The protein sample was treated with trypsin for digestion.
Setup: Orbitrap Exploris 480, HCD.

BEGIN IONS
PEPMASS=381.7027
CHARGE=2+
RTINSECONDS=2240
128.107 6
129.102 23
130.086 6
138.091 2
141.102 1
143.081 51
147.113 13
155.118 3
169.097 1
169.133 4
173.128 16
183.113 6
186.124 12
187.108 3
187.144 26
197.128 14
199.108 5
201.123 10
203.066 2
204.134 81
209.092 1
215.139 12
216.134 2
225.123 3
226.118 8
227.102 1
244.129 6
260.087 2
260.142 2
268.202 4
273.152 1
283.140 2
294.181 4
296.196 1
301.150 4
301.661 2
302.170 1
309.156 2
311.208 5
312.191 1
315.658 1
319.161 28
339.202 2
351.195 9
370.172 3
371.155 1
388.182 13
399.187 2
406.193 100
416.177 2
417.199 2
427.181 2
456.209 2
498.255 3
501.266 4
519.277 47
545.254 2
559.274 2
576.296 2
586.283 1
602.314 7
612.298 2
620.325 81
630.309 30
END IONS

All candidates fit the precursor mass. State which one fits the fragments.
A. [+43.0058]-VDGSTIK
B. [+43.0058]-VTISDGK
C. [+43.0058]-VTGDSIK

(B)
The counts of b and y ions that match are 3 for A, 10 for B and 8 for C.

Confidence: strong, 85%
Annotated peaks:
129.102	y1-H2O
130.086	y1-NH3
143.081	b1
147.113	y1
173.128	int IS-CO
183.113	int IS-H2O
186.124	y2-H2O
187.108	y2-NH3
187.144	int TI-CO
197.128	int TI-H2O
201.123	int IS
203.066	int SD
204.134	y2
215.139	int TI
216.134	a2
226.118	b2-H2O
244.129	b2
260.087	int SDG
260.142	y5++
301.150	y3-H2O
301.661	y6-H2O++
302.170	int TIS
319.161	y3
339.202	b3-H2O
388.182	y4-H2O
406.193	y4
417.199	int TISD
501.266	y5-H2O
519.277	y5
559.274	b5
602.314	y6-H2O
620.325	y6